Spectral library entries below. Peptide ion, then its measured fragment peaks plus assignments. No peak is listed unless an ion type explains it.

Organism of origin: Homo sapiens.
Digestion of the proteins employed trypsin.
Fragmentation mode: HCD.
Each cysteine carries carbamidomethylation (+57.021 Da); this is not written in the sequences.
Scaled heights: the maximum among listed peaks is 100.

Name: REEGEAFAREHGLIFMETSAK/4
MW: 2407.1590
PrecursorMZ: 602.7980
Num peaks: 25
104.053 8 immonium M
110.072 27 immonium H
120.081 60 immonium F
129.102 37 y1-H2O
130.086 18 y1-NH3
147.113 30 y1
218.149 9 y2
305.182 11 y3
406.230 21 y4
438.205 33 b11³⁺
457.212 85 b12³⁺
494.908 38 b13³⁺
517.262 9 y5-H2O
532.600 15 b14³⁺
535.272 33 y5
581.628 8 b15³⁺
588.276 17 b10²⁺
656.805 17 b11²⁺
666.313 53 y6
685.315 90 b12²⁺
741.856 100 b13²⁺
798.400 39 b14²⁺
813.379 87 y7
871.936 12 b15²⁺
926.466 26 y8
Estimated confidence: 0.99

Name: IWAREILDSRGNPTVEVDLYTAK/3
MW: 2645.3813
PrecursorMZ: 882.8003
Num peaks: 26
130.084 16 y1-NH3
136.074 34 immonium Y
147.110 33 y1
200.139 6 y2-H2O
218.150 36 y2
300.170 5 b2
319.197 37 y3
482.260 12 y4
595.344 28 y5
620.844 5 b10²⁺
706.374 8 b12²⁺
805.428 7 b14²⁺
816.422 5 y15-H2O²⁺
825.427 92 y15²⁺
854.959 14 b15²⁺
876.796 19 parent-H2O³⁺
919.480 22 b16²⁺
969.017 8 b17²⁺
997.545 89 b8
1026.529 100 b18²⁺
1083.070 40 b19²⁺
1164.602 27 b20²⁺
1206.124 11 b21-H2O²⁺
1215.132 13 b21²⁺
1235.652 5 y11
1250.650 19 b22²⁺
Estimated confidence: 0.99

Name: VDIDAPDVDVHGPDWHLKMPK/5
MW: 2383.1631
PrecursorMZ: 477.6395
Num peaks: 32
110.072 84 immonium H
129.102 60 y1-H2O
147.113 32 y1
159.076 24 internal DA-CO
169.097 23 internal AP
185.092 19 internal PD-CO
187.071 29 internal DA
187.107 73 a2
201.123 88 internal DI-CO
213.087 53 internal PD
215.102 75 b2
226.155 38 y2-H2O
229.118 52 internal DI
237.134 18 internal VH
244.165 100 y2
330.129 32 internal DVD
344.145 45 internal DID
375.206 31 y3
415.182 25 internal DIDA
427.181 38 internal PDVD
443.214 57 b4
470.264 61 y7²⁺
482.254 17 y12³⁺
514.250 24 b5
553.619 22 y14³⁺
591.961 24 y15³⁺
604.815 51 y10²⁺
616.385 28 y5
624.314 40 y16³⁺
673.345 40 y11²⁺
780.394 17 y13²⁺
887.444 18 y15²⁺
Estimated confidence: 0.99